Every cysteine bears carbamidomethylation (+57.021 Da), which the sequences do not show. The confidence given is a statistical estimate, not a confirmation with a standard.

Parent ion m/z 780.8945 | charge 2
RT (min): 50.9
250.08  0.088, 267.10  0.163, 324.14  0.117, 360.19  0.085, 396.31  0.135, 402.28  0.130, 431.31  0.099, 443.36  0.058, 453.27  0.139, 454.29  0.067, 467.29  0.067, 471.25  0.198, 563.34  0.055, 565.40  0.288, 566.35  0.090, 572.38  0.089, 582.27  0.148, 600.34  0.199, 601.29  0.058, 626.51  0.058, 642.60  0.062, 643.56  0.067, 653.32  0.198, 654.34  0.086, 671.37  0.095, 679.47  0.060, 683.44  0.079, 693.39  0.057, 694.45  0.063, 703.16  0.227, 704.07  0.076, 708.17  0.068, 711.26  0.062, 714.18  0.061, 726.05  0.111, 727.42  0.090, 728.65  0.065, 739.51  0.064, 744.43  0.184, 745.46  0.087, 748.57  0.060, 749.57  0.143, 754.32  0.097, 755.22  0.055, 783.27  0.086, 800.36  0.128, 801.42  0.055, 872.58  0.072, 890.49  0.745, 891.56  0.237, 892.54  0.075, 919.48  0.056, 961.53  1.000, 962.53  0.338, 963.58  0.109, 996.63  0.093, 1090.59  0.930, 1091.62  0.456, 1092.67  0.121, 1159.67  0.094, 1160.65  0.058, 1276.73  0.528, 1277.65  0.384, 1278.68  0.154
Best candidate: (fo)-QKWEAEPVYVQR, medium; alternatively QK(fo)WEAEPVYVQR, very low
Same sequence; the site is what is uncertain.
Taxon: Homo sapiens
Observed mass: 1559.774 Da
Assigned peaks under the best match: 267.10 b2-H2O+ | 402.28 y3+ | 443.36 a3+ | 453.27 b3-H2O+ | 471.25 b3+ | 565.40 y4+ | 566.35 y4+ 13C | 572.38 a4+ | 582.27 b4-H2O+ | 600.34 b4+ | 601.29 b4+ 13C | 653.32 b5-H2O+ | 671.37 b5+ | 703.16 y11++ | 744.43 y6-NH3+ | 745.46 y6-NH3+ 13C | 783.27 b6-NH3+ | 800.36 b6+ | 801.42 b6+ 13C | 872.58 y7-H2O+ | 890.49 y7+ | 891.56 y7+ 13C | 961.53 y8+ | 962.53 y8+ 13C | 996.63 b8+ | 1090.59 y9+ | 1091.62 y9+ 13C | 1159.67 b9+ | 1160.65 b9+ 13C | 1276.73 y10+ | 1277.65 y10+ 13C

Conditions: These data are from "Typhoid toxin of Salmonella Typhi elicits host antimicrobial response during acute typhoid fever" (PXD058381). Sample: Homo sapiens. Recorded for this sample: material: blood plasma, immunodepleted of 14 abundant proteins. The digestion used trypsin. The fragmentation method was CID, and the measurements were made on LTQ Orbitrap Elite. MS2 resolution: low (0.5 m/z tolerance).